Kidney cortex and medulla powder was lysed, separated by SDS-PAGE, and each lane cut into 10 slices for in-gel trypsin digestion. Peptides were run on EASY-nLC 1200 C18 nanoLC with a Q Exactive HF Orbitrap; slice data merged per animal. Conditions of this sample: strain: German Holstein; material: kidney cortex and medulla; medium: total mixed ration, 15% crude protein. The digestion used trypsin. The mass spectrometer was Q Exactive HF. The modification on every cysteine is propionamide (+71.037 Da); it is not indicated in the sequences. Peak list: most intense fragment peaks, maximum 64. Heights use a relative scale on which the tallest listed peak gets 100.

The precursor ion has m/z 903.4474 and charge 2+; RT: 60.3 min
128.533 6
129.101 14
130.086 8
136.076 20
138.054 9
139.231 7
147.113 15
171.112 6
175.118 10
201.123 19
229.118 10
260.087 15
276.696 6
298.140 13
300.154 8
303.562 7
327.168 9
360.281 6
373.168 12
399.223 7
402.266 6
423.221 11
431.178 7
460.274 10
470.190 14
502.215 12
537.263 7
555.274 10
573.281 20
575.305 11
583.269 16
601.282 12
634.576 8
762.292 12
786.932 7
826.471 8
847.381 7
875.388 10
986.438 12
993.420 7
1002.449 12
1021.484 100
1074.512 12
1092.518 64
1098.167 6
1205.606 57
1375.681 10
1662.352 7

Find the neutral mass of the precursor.
1804.880 Da [(m/z − 1.00728) × 2].

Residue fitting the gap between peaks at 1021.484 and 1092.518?
The step is 71.034; alanine (A) has residue mass 71.037 and matches it.

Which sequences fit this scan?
{"EVSDGIIAPGYEN[Deamidated]EALK": 0.98}

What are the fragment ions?
y1+	147.113
y4+	460.274
y5+	575.305
y9+	1021.484
y10+	1092.518
y11+	1205.606
b2+	229.118
b4+	431.178
b6+	601.282
y1-H2O+	129.101
y1-NH3+	130.086
y10-H2O+	1074.512
b3-H2O+	298.140
b5-H2O+	470.190
b6-H2O+	583.269
a2+	201.123
GI internal	171.112
SDG internal	260.087
SDGI internal	373.168
DGII internal	399.223
imm(Y)	136.076

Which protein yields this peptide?
Bifunctional purine biosynthesis protein ATIC (ATIC, Q0VCK0), residues 336 to 352.